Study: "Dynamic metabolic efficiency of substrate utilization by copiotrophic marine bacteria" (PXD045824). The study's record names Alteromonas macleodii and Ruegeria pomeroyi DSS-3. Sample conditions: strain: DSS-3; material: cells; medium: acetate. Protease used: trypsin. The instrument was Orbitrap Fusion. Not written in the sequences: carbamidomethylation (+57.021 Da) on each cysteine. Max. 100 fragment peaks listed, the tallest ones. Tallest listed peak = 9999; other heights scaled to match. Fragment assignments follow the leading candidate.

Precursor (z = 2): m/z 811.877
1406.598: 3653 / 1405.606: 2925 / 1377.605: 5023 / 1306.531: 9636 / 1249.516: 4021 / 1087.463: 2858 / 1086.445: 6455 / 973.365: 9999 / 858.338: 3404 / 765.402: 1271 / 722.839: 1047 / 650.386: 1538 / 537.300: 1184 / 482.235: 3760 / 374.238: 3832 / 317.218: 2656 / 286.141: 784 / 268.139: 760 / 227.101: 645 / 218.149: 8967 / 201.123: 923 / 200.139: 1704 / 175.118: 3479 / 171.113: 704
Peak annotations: 218.149 is y(2)+, 317.218 is y(3)+, 374.238 is y(4)+, 537.300 is y(5)+, 650.386 is y(6)+, 268.139 is b(2)+, 482.235 is b(4)+, 858.338 is b(7)+, 973.365 is b(8)+, 1086.445 is b(9)+, 1249.516 is b(10)+, 1306.531 is b(11)+, 1405.606 is b(12)+, 200.139 is y(2)-H2O+, 201.123 is y(2)-NH3+, 1377.605 is a(12)+, 171.113 is internal-VA, 1406.598 is b(12)+ isotope
Ranked matches:
1. [Gln->pyro-Glu]-QRVDTCDDLYGVAK (high)
Mods: cyclisation to pyroglutamate on the N-terminus; Formula: C68H107N19O25S; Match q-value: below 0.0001; Source protein: Parvulin-like PPIase (SPO2456, Q5LQN2); Position in protein: 304-317; Order not fixed by the main ion series: Q1-R2, V3-D4, T5-D7, A13-K14